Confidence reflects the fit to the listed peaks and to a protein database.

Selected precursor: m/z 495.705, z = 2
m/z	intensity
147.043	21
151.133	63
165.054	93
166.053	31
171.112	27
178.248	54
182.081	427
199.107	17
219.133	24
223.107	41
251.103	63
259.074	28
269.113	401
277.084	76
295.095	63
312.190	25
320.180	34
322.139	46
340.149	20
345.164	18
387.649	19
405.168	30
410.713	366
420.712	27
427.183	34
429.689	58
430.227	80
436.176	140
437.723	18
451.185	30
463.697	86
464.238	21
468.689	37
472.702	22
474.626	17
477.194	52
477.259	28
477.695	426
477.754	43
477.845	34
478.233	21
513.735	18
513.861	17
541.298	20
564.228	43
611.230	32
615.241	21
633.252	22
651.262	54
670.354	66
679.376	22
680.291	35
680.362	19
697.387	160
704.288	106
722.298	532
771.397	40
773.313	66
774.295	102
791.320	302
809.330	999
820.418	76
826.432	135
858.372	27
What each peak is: a2+ = 171.112; y1+ = 182.081; b2+ = 199.107; y2-H2O+ = 251.103; y2+ = 269.113; y3-H2O+ = 322.139; y3+ = 340.149; y4+ = 427.183; b4+ = 477.194; b5+ = 564.228; y6-H2O+ = 611.230; b6-H2O+ = 633.252; b6+ = 651.262; b7-H2O+ = 704.288; b7+ = 722.298; y7-H2O+ = 774.295; b8-H2O+ = 791.320; b8+ = 809.330
Top candidate: TPYDSSASY (prob. 0.99)
Bond coverage: 6 of 8 | Species: Homo sapiens | Residues the ladder does not order: T1-P2, Y3-D4

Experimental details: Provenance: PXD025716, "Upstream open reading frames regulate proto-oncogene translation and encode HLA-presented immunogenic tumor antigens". Sample from Homo sapiens. Take into account that no protease digestion was applied to these peptides. Ion dissociation was performed by CID.